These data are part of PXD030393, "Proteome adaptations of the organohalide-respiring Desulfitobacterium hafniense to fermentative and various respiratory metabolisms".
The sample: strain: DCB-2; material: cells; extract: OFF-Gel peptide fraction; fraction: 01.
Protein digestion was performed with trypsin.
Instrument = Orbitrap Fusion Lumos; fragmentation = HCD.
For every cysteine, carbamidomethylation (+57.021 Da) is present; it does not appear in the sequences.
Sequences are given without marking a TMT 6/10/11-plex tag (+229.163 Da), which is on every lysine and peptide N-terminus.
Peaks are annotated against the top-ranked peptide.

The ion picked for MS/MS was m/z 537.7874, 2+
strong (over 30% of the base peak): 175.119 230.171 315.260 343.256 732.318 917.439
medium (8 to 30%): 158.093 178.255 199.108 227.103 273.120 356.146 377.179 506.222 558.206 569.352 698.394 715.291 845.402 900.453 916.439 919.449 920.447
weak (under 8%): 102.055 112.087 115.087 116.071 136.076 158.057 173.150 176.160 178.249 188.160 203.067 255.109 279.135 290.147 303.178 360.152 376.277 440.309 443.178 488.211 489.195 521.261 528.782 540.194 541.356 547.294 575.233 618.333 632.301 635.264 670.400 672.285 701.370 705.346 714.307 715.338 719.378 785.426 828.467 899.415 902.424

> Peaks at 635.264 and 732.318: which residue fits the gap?
Observed difference: 97.054. Matching residue: proline (P). Residue mass: 97.053.

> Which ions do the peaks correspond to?
y1 +R	175.119
y2 +D	290.147
y3 +S	377.179
y4 +E	506.222
y5 +E	635.264
y6 +P	732.318
b1 +L	343.256
b2 +P	440.309
b3 +E	569.352
b4 +E	698.394
b5 +S	785.426
b6 +D	900.453
y1-NH3	158.093
y2-NH3	273.120
y3-NH3	360.152
y4-H2O	488.211
y4-NH3	489.195
y6-H2O	714.307
y6-NH3	715.291
a1	315.260
a3	541.356
a4	670.400
p-H2O(2+)	528.782
int. PE-CO	199.108
int. SD	203.067
int. PE	227.103
int. PEE	356.146
int. PEES	443.178
int. PEESD	558.206
imm. E	102.055
imm. R-NH3	112.087
cleaved tag	230.171

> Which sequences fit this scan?
LPEESDR - confident, 99%

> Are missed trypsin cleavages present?
Missed sites: 0.

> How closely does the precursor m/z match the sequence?
The calculated m/z is 537.7851, so the error is +4.3 ppm.